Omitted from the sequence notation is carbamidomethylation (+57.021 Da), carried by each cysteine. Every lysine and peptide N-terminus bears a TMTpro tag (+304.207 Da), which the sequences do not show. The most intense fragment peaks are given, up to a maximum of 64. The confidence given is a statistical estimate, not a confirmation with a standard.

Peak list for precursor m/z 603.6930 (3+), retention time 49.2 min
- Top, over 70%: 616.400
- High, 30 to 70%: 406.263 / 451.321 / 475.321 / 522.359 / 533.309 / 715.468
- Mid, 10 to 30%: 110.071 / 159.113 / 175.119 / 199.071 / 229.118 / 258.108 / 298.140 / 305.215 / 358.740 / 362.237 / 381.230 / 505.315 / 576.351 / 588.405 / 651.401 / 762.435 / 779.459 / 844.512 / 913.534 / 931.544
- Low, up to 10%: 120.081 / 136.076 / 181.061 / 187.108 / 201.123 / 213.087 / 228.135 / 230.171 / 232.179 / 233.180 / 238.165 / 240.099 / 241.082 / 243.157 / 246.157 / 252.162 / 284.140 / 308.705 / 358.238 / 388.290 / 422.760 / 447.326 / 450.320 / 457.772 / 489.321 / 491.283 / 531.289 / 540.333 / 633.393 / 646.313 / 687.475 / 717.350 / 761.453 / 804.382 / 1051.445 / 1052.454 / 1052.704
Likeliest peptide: TPLVESVQEAK (prob. 0.99)
PTMs: only the fixed ones
Monoisotopic mass: 1808.0541 Da
Precursor error: +1.7 ppm
Share of listed intensity explained: 62%
Backbone bonds with an ion: 9 of 10
Source protein: DNA annealing helicase and endonuclease ZRANB3 (ZRANB3, Q5FWF4)
Species: Homo sapiens
Measured neutral mass: 1808.057 Da
Stretches of unproven order: P2-L3
Annotated peaks: 159.113 int. SV-CO, 187.108 int. SV, 201.123 int. VE-CO, 228.135 int. VQ, 229.118 int. VE, 240.099 int. QE-H2O, 258.108 int. QE, 305.215 cleaved tag, 381.230 y4-H2O++, 406.263 b1+, 451.321 y1+, 475.321 a2+, 522.359 y2+, 588.405 a3+, 616.400 b3+, 633.393 y3-H2O+, 651.401 y3+, 687.475 a4+, 715.468 b4+, 761.453 y4-H2O+, 762.435 y4-NH3+, 779.459 y4+, 844.512 b5+, 913.534 b6-H2O+, 931.544 b6+

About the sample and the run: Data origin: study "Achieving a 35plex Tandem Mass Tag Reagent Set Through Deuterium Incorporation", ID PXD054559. Organism(s): Homo sapiens. Recorded for this sample: material: cells. Proteins were subjected to digestion with trypsin. Peptides were fragmented with HCD.